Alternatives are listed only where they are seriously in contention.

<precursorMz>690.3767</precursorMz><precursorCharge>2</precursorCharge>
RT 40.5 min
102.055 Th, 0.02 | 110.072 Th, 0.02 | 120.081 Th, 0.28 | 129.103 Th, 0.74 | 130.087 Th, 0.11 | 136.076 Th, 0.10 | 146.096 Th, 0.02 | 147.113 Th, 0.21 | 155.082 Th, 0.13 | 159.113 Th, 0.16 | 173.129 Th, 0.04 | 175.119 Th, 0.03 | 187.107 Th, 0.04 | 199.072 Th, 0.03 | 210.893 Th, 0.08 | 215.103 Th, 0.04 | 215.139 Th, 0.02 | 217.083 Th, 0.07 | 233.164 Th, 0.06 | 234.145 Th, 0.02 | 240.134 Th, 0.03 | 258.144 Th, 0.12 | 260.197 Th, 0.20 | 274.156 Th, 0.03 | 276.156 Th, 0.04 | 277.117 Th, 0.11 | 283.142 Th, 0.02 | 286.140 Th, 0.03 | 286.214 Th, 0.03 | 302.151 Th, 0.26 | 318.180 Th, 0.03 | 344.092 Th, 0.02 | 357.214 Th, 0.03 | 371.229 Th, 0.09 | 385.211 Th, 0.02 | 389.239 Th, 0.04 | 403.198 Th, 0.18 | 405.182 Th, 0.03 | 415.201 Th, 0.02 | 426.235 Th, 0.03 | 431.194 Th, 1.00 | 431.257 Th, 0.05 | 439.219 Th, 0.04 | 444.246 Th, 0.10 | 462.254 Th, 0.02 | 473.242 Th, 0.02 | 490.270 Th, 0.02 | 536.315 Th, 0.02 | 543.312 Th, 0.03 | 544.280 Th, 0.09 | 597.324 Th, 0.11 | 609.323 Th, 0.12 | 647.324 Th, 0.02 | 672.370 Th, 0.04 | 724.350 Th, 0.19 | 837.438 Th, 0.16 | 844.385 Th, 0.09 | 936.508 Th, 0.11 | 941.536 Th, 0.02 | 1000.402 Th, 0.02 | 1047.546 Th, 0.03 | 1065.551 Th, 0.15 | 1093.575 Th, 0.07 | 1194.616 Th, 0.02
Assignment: SVKEVLN[Deamidated]GIYEK, very strong
PTMs: deamidation on N7
Precursor mass error: +3.2 ppm
Share of listed intensity explained: 46%
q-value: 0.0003
Protein match: CoA enzyme activase (CD630_17690, Q186X9)
Protein's organism: Clostridioides difficile
Interpreted peaks:
ion	m/z
y1-18	129.103
y1	147.113
y6	724.350
y7	837.438
a2	159.113
y9	1065.551
y2-18	258.144
y5	609.323
y10^2	597.324
y1-17	130.087
y8	936.508
b4	444.246
imm(Y)	136.076
b10-17^2	544.280
y2	276.156
y3	439.219
b2	187.107
int VKE	357.214
int LN[Deamidated]G	286.140
y9-18	1047.546
b4-18	426.235
b5	543.312
int VLN[Deamidated]G	385.211
imm(E)	102.055
b9	941.536

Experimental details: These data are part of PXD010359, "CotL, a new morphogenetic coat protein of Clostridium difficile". This one is from Clostridioides difficile 630. Sample conditions: strain: 630; material: spores; extract: total spore proteins, urea 8 M. Digestion was done with trypsin. Precursors were fragmented using HCD; instrument: Q Exactive HF.